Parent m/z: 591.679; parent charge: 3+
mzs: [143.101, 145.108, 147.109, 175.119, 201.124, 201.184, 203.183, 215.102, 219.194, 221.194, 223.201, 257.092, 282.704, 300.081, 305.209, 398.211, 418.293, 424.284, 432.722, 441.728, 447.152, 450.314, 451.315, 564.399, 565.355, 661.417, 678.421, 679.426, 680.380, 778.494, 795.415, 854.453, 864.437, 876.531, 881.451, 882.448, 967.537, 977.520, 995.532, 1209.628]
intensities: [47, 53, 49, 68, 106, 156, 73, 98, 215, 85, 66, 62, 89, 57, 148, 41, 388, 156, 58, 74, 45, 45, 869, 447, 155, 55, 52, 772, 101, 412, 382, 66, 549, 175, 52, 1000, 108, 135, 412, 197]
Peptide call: (+304.21)-LFDDSIVDLK(+304.21) (prob. 99%)
PTMs: an iTRAQ 8-plex tag on the N-terminus and an iTRAQ 8-plex tag on K10; Calculated monoisotopic mass: 1772.0181 Da; Protein's organism: Phaeodactylum tricornutum; Observed mass: 1772.015 Da; Order not shown by the fragments: none
Annotation: 201.12: int SI; 215.10: int VD; 282.70: y2^2; 305.21: whole tag; 418.29: b1; 451.32: y1; 564.40: y2; 565.36: b2; 661.42: y3-18; 679.43: y3; 680.38: b3; 778.49: y4; 795.42: b4; 854.45: a5; 864.44: b5-18; 882.45: b5; 967.54: a6; 977.52: b6-18; 995.53: b6; 1209.63: b8

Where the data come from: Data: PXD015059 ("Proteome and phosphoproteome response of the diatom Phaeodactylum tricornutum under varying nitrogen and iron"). Organism: Phaeodactylum tricornutum. Recorded for this sample: material: cells. Peptides were generated by digestion with trypsin. Source instrument: LTQ Orbitrap Velos.